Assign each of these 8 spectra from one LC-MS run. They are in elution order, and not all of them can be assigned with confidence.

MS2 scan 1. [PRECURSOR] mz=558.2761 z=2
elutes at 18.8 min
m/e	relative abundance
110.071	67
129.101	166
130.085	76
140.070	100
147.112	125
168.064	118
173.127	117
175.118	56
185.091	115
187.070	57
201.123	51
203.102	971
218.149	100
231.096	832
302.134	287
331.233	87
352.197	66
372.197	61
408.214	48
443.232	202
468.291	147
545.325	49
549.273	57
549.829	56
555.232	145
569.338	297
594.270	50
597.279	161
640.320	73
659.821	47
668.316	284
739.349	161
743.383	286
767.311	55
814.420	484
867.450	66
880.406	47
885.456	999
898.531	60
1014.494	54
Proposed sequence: TEKWNFYK
Estimated probability: 0.35
Competing matches: something else (0.65)
Measured neutral mass: 1114.538 Da
Assignments:
147.112: y_1
885.456: y_6
443.232: y_6^2+
1014.494: y_7
231.096: b_2
129.101: y_1-H2O
130.085: y_1-NH3
203.102: a_2
549.273: precursor-H2O^2+

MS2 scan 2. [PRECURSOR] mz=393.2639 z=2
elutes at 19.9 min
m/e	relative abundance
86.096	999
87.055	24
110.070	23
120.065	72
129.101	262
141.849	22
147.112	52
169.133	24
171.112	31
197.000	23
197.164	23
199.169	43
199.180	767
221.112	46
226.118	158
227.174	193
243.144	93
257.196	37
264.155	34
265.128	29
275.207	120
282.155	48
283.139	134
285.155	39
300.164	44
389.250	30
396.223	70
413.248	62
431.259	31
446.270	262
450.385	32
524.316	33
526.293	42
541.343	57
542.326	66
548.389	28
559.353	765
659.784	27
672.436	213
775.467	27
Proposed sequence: IILGNKK
Estimated probability: 0.98
Competing matches: none in contention
Mods: none
Elemental formula: C36H68N10O9
Precursor error: -4.9 ppm
Explained intensity: 80%
Protein match: Alanine--tRNA ligase (alaS, A5FIP9)
Measured neutral mass: 784.513 Da
Assignments:
147.112: y_1
275.207: y_2
389.250: y_3
446.270: y_4
559.353: y_5
672.436: y_6
227.174: b_2
129.101: y_1-H2O
257.196: y_2-H2O
542.326: y_5-NH3
199.180: a_2
171.112: LG internal
243.144: NK internal
285.155: LGN internal
300.164: GNK internal
413.248: LGNK internal
86.096: immonium L/I
87.055: immonium N

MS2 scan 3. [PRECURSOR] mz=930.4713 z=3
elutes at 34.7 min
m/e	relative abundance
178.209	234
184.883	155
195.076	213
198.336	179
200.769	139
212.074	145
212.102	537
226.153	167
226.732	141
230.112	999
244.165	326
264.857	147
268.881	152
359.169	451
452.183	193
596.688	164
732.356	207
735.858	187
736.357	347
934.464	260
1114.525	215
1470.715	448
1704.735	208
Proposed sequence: TQFPNFKLETIPNAGHWLHAENPK
Estimated probability: 0.60
Competing matches: something else (0.40)
Measured neutral mass: 2788.392 Da
Assignments:
244.165: y_2
1470.715: y_13
735.858: y_13^2+
230.112: b_2
226.153: y_2-H2O
1114.525: y_9-NH3
212.102: b_2-H2O
359.169: b_3-H2O

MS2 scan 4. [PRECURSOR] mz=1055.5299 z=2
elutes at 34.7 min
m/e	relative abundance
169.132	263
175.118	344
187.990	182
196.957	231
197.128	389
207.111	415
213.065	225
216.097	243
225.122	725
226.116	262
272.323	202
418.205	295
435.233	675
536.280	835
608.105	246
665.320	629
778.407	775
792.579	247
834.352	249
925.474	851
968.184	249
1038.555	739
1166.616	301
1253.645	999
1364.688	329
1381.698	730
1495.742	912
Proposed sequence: none found
Measured neutral mass: 2109.045 Da

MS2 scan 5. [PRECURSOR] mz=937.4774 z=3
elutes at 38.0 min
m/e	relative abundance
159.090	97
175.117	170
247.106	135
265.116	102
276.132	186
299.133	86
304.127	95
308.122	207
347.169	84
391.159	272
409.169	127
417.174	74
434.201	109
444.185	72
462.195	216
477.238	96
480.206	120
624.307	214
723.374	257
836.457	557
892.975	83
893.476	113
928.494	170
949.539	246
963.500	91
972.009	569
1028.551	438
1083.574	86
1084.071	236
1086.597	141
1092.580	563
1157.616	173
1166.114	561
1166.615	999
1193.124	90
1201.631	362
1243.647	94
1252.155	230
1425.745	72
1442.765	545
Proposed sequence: not identified
Measured neutral mass: 2809.410 Da

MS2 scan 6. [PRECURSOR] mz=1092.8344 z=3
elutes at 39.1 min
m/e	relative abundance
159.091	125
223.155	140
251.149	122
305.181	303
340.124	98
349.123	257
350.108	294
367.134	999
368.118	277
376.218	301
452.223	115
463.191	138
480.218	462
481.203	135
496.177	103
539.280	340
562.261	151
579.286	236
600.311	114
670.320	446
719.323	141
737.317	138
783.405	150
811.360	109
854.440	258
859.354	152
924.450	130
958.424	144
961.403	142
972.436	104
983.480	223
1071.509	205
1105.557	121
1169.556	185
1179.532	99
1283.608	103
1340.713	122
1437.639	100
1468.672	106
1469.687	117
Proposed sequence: not identified
Measured neutral mass: 3275.481 Da

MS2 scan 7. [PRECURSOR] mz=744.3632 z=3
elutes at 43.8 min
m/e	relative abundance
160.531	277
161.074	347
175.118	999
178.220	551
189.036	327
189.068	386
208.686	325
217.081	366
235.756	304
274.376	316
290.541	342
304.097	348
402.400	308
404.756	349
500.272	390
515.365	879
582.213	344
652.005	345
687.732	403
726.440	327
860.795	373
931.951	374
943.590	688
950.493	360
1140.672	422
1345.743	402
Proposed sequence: GMDTSAIM[+15.9949]GFM[+15.9949]NSLLDVIKR
Estimated probability: 0.75
Competing matches: something else (0.25)
Measured neutral mass: 2230.068 Da
Assignments:
175.118: y_1
515.365: y_4
943.590: y_8
189.068: b_2
304.097: b_3
1140.672: y_10-CH4SO
161.074: a_2

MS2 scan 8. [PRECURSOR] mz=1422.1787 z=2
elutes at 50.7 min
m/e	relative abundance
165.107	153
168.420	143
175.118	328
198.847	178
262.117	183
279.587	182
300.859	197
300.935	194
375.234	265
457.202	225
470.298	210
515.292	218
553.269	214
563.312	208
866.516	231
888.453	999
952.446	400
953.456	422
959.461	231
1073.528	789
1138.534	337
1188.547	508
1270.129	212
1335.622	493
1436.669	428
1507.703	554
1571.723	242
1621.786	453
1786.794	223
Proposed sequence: no confident match
Measured neutral mass: 2842.343 Da

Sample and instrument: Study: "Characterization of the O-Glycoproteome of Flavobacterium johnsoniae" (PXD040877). Sample: Flavobacterium johnsoniae UW101. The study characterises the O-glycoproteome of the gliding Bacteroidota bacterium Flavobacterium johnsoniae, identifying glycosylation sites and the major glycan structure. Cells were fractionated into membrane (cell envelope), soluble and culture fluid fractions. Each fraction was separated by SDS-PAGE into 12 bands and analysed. Sample conditions: strain: UW101; material: soluble fraction; extract: SDS-PAGE gel bands, trypsin digest. The protein sample was treated with trypsin for digestion. The mass spectrometer was Orbitrap Fusion Lumos.